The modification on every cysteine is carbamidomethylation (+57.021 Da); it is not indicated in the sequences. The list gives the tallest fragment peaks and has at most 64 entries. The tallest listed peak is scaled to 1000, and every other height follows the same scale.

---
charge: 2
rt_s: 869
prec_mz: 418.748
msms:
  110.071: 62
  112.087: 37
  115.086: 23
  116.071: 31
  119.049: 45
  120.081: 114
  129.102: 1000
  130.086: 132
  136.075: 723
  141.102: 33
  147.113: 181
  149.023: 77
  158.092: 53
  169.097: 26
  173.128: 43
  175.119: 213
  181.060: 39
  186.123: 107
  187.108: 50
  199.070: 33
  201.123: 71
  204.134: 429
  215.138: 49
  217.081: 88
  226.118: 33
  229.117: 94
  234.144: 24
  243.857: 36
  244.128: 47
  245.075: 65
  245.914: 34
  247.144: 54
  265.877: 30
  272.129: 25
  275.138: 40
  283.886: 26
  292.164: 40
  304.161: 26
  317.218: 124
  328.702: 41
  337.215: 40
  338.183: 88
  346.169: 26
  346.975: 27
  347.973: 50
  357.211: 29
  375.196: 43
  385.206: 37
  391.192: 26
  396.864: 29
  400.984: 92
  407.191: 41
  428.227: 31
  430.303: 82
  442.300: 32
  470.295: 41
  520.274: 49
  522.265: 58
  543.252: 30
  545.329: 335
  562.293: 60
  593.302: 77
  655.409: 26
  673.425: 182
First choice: YKDLIGK
How sure: moderate
Lower-ranked matches: YKDILGK - very weak
I/L variants: identical fragment masses.
Precursor neutral mass: 835.481 Da
Ion assignments for the leading candidate:
m/z 147.113: y1
m/z 204.134: y2
m/z 317.218: y3
m/z 430.303: y4
m/z 545.329: y5
m/z 673.425: y6
m/z 337.215: y6²⁺
m/z 292.164: b2
m/z 407.191: b3
m/z 520.274: b4
m/z 129.102: y1-H2O
m/z 130.086: y1-NH3
m/z 186.123: y2-H2O
m/z 187.108: y2-NH3
m/z 655.409: y6-H2O
m/z 328.702: y6-NH3²⁺
m/z 275.138: b2-NH3
m/z 201.123: internal-DL-CO
m/z 229.117: internal-DL
m/z 244.128: internal-KD
m/z 357.211: internal-KDL
m/z 470.295: internal-KDLI
m/z 136.075: imm Y

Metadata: The protease used was trypsin. The spectra come from Q Exactive, and fragmentation was by HCD.